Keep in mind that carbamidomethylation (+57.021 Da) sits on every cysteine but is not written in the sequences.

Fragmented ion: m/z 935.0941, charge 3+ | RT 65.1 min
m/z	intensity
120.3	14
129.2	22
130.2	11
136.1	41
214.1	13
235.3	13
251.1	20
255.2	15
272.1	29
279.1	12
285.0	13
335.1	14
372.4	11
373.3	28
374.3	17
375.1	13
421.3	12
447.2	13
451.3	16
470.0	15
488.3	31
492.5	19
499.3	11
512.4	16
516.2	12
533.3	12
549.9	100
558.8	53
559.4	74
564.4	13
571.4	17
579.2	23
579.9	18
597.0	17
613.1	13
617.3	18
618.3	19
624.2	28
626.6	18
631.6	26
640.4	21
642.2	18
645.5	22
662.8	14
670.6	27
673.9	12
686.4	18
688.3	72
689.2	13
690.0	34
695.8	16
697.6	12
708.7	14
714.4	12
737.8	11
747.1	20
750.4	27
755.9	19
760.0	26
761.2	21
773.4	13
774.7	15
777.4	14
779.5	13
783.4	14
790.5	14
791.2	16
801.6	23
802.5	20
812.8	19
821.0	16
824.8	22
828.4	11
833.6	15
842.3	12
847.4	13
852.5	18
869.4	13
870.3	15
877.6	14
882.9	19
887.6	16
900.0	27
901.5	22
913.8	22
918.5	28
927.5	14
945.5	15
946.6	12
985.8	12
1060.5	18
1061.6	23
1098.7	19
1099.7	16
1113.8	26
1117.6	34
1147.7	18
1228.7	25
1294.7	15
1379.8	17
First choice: HAVGSYASGANTYVMFSDGSIEADTPR [0.99]
Modifications: none; Bond coverage: 16 of 26; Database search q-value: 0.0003; Neutral mass: 2802.260 Da; Order not fixed by the main ion series: H1-A7, G9-A10, N11-T12, G19-S20, P26-R27
Peak assignments: y5+ = 559.4; y6+ = 688.3; b12++ = 558.8; Y immonium = 136.1; b14++ = 690.0; y4+ = 488.3; y2+ = 272.1; y3+ = 373.3; y7+ = 801.6; b10+ = 901.5; b13++ = 640.4; b7+ = 686.4; y11+ = 1147.7; y10+ = 1060.5; b10++ = 451.3; y12+ = 1294.7; y2-NH3+ = 255.2; y9+ = 945.5; y7-H2O+ = 783.4; y9-H2O+ = 927.5; F immonium = 120.3; b8+ = 773.4; y6+ isotope = 689.2

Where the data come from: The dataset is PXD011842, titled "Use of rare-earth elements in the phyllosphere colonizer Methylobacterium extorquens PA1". Sample source (organism): Methylorubrum extorquens PA1. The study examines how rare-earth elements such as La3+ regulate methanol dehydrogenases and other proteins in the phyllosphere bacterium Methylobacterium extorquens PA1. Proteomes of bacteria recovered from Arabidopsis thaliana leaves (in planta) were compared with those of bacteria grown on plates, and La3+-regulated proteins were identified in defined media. Recorded for this sample: strain: PA1; material: bacterial cells. Digestion enzyme: trypsin. Acquired on Orbitrap Fusion with HCD. Fragment m/z values are accurate only to about 0.5.